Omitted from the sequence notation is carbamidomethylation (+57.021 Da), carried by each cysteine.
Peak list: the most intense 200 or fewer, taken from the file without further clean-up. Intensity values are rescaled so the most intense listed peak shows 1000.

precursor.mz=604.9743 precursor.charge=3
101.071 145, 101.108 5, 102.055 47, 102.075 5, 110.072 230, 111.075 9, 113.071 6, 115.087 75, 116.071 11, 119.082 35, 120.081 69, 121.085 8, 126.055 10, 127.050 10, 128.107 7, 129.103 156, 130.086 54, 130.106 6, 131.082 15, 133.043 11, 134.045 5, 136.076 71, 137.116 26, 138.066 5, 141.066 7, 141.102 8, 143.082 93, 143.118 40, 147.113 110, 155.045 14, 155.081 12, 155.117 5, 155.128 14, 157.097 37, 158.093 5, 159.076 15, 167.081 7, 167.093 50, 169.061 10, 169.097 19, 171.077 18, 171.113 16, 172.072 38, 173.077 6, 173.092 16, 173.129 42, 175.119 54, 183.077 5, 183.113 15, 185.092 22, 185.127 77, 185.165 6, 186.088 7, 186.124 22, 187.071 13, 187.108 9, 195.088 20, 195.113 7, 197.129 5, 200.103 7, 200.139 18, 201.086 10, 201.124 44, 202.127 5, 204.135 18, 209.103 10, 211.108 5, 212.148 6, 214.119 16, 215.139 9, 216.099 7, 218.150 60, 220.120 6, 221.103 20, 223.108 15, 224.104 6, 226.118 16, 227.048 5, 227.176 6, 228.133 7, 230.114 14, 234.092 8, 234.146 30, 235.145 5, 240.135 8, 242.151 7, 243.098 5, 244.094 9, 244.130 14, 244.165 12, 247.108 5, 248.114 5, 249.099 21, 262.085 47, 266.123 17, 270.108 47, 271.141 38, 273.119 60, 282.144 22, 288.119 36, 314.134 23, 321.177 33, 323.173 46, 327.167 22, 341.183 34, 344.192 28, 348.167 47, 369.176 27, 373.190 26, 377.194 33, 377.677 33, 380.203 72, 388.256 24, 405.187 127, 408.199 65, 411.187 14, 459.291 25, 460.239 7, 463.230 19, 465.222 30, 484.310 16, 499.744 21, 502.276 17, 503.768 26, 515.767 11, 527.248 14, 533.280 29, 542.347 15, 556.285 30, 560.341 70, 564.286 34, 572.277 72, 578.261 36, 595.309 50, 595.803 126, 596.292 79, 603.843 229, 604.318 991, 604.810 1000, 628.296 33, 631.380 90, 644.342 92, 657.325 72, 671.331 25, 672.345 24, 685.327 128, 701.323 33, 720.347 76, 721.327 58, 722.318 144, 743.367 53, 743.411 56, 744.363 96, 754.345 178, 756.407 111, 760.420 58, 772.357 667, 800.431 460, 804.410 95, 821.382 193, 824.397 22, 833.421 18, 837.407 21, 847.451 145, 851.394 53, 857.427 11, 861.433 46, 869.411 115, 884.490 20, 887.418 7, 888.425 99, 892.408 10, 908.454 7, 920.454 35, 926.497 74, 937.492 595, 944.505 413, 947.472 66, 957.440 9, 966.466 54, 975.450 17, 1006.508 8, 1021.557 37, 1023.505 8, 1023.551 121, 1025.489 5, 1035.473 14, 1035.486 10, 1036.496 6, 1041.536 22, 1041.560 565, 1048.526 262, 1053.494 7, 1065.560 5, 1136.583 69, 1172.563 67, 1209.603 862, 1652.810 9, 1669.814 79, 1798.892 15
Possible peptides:
1. AAQREESPPSEATAAVAK - 99%
Elemental formula: C75H125N23O29; Monoisotopic mass: 1811.9014 Da; Share of listed intensity explained: 31%; Bond coverage: 14 of 17; Taxon: Gallus gallus; Neutral mass: 1811.901 Da; Order taken from the database: R4-E5, A15-V16
Ion assignments: 772.357 (b7); 1041.560 (y11); 944.505 (y10); 754.345 (b7-H2O); 129.103 (y1-H2O); 101.071 (Imm-Q); 847.451 (y9); 685.327 (b6); 1023.551 (y11-H2O); 869.411 (b8); 147.113 (y1); 744.363 (a7); 143.082 (b2); 631.380 (y7); 115.087 (a2); 926.497 (y10-H2O); 560.341 (y6); 218.150 (y2); 760.420 (y8); 130.086 (y1-NH3); 966.466 (b9); 851.394 (b8-H2O); 102.055 (Imm-E); 270.108 (internal SEA-H2O); 201.124 (y2-NH3); 271.141 (b3); 288.119 (internal SEA); 377.677 (b7-H2O^2); 556.285 (b5); 369.176 (internal SPPS); 459.291 (y5); 388.256 (y4); 314.134 (internal ESP); 282.144 (internal SPP); 200.139 (y2-H2O); 226.118 (internal ATA-H2O); 244.130 (internal ATA); 411.187 (internal ESPP); 527.248 (b10^2); 1035.486 (b10-H2O); 1652.810 (y16-H2O); 242.151 (internal AAV); 1053.494 (b10); 130.106 (y1-H2O+i); 1036.496 (b10-H2O+i); 102.075 (Imm-Q+i); 202.127 (y2-NH3+i); 101.108 (Imm-K)

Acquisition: Material from Gallus gallus was analysed. Experimental condition: material: mitotic chromosome scaffold; silac mix: SMC2 on versus SMC2 off. Protease for the digest: trypsin. Note that the instrument was LTQ Orbitrap Velos.